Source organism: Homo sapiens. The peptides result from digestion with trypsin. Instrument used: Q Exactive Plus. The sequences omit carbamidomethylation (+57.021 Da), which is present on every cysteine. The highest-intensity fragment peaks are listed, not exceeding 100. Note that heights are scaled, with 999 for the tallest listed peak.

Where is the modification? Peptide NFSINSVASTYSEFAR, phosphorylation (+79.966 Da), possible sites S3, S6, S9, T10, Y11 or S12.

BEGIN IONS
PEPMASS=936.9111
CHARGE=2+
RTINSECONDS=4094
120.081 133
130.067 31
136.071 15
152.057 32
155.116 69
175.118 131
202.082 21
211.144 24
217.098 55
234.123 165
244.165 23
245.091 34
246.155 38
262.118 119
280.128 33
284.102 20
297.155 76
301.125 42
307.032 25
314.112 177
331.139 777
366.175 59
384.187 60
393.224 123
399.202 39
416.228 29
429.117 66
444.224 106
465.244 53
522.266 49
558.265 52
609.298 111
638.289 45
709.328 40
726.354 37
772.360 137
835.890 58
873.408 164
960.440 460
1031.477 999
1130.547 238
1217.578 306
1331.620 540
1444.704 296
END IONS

Compatible with y11 at 1217.578, y12 at 1331.620 and y13 at 1444.704: S3. Not compatible: S6. The fragment evidence, y8 at 960.440, y9 at 1031.477 and y12 at 1331.620, agrees with S3 but not with S9. y8 at 960.440, y9 at 1031.477 and y12 at 1331.620: consistent with S3, not with T10. The position is S3, as in NFS[+79.9663]INSVASTYSEFAR.

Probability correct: 0.99
Ion assignments: 120.081 [imm F]; 175.118 [y1]; 202.082 [internal NS]; 234.123 [a2]; 245.091 [b2-NH3]; 246.155 [y2]; 262.118 [b2]; 331.139 [b3-H3PO4]; 393.224 [y3]; 429.117 [b3]; 444.224 [b4-H3PO4]; 522.266 [y4]; 558.265 [b5-H3PO4]; 609.298 [y5]; 772.360 [y6]; 873.408 [y7]; 960.440 [y8]; 1031.477 [y9]; 1130.547 [y10]; 1217.578 [y11]; 1331.620 [y12]; 1444.704 [y13]